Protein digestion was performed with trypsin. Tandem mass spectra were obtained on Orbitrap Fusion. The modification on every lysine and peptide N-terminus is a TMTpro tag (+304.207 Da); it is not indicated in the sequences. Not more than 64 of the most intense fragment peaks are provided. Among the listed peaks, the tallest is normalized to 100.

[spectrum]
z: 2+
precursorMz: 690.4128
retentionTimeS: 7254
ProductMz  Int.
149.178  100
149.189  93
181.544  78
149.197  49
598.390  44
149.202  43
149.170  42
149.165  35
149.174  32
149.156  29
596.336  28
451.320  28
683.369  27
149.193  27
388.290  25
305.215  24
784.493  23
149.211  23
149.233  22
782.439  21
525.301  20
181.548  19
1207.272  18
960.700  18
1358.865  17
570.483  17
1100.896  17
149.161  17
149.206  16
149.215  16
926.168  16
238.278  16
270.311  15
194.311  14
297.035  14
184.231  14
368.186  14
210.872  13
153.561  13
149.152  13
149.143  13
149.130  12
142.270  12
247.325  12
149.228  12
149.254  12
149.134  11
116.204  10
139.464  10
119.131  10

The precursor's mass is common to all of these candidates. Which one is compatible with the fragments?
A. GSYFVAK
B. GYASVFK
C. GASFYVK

B
Number of matched b and y ions: 1 for A, 7 for B and 1 for C.

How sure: 99%
Fragment annotation:
tag ion	305.215
y(1)	451.320
b(2)	525.301
b(3)	596.336
y(2)	598.390
b(4)	683.369
b(5)	782.439
y(4)	784.493